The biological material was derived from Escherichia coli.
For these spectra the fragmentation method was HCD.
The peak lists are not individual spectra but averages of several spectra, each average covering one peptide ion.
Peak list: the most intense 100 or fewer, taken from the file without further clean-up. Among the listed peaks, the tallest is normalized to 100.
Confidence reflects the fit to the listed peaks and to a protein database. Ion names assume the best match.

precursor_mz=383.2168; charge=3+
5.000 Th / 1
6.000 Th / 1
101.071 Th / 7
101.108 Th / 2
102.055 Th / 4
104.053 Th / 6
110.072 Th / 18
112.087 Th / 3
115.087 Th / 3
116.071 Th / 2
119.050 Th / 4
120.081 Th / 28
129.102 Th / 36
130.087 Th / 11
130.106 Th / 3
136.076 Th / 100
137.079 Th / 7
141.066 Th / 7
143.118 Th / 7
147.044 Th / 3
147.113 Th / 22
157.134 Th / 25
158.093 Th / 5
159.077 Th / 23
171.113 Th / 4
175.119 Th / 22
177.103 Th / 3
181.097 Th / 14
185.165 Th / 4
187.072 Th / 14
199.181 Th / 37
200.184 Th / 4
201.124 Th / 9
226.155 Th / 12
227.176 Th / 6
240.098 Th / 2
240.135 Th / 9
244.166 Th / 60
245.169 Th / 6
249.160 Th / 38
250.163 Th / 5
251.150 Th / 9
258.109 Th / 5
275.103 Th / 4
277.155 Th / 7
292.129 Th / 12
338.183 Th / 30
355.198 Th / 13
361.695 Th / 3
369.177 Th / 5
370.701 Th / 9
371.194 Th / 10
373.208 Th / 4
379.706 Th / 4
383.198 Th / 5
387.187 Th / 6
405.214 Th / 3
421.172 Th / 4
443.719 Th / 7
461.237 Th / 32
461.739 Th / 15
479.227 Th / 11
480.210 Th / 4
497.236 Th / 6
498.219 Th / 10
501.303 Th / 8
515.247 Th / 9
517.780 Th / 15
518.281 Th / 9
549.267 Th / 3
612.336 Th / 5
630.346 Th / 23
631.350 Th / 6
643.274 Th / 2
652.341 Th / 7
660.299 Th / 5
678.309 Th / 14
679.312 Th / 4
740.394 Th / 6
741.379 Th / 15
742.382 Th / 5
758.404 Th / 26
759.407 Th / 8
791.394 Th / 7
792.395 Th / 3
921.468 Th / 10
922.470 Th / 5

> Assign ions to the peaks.
136.076 -> Y immonium; 244.166 -> y(2); 249.160 -> int LY-CO; 199.181 -> a(2); 129.102 -> y(1)-H2O; 461.237 -> y(7)++; 758.404 -> y(6); 630.346 -> y(5); 147.113 -> y(1); 517.780 -> y(8)++; 461.739 -> y(7)++ isotope; 741.379 -> y(6)-NH3; 355.198 -> y(3)-H2O; 226.155 -> y(2)-H2O; 292.129 -> int YQ; 130.087 -> y(1)-NH3; 921.468 -> y(7); 371.194 -> y(6)-NH3++; 370.701 -> y(6)-H2O++; 518.281 -> y(8)++ isotope; 515.247 -> int QEKE; 759.407 -> y(6) isotope; 501.303 -> y(4); 277.155 -> int LY; 101.071 -> Q immonium; 137.079 -> Y immonium isotope; 740.394 -> y(6)-H2O; 227.176 -> b(2); 245.169 -> y(2) isotope; 387.187 -> int EKE; 631.350 -> y(5) isotope; 369.177 -> int EKE-H2O; 250.163 -> int LY-CO isotope; 612.336 -> y(5)-H2O; 258.109 -> int QE; 742.382 -> y(6)-NH3 isotope; 922.470 -> y(7) isotope; 421.172 -> int YQE; 379.706 -> y(6)++; 373.208 -> y(3); 102.055 -> E immonium; 200.184 -> a(2) isotope; 405.214 -> int LYQ; 549.267 -> int YQEK; 130.106 -> y(1)-H2O isotope; 240.098 -> int QE-H2O; 101.108 -> K immonium

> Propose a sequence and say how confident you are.
ILYQEKEPK
ID confidence: very high